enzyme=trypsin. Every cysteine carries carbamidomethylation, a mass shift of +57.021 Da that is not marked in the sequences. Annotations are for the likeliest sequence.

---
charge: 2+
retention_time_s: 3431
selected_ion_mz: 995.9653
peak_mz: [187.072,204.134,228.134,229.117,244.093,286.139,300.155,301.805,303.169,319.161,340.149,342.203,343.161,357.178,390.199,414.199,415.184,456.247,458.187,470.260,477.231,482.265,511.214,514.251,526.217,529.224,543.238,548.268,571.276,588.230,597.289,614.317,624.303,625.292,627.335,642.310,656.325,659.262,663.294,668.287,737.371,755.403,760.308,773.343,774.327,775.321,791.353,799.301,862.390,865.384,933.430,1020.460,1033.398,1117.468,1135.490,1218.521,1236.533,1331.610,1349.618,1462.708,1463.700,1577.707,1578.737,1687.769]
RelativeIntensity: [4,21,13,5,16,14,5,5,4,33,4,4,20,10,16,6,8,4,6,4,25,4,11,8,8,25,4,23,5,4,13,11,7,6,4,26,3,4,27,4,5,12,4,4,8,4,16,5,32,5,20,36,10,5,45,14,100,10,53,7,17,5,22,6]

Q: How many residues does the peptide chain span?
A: Peptide length = 20 residues.

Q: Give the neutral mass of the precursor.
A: The neutral mass is 1989.916 Da, from (m/z − 1.00728) × 2.

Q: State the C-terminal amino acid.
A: Residue: lysine (K).

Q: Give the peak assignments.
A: 187.072 b2; 204.134 y2; 228.134 internal-VQ; 229.117 internal-DL; 244.093 internal-QD; 286.139 b3; 319.161 y3; 342.203 internal-DLL; 343.161 internal-DVQ; 357.178 internal-QDL; 390.199 y4; 414.199 b4; 456.247 internal-VQDL; 458.187 internal-DVQD; 470.260 internal-QDLL; 477.231 y5; 511.214 b5-H2O; 529.224 b5; 548.268 y6; 614.317 a6; 624.303 b6-H2O; 642.310 b6; 663.294 y7; 773.343 y8-H2O; 774.327 y8-NH3; 791.353 y8; 862.390 y9; 933.430 y10; 1020.460 y11; 1117.468 y12-H2O; 1135.490 y12; 1218.521 y13-H2O; 1236.533 y13; 1331.610 y14-H2O; 1349.618 y14; 1462.708 y15; 1687.769 y17-H2O

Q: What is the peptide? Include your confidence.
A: ADVQDLLTDSAAQDASAN[Deamidated]GK (very high, 99%)

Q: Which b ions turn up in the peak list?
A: b2, b3, b4, b5 and b6.

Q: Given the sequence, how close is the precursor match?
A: Calc. m/z 995.9636, error +1.7 ppm.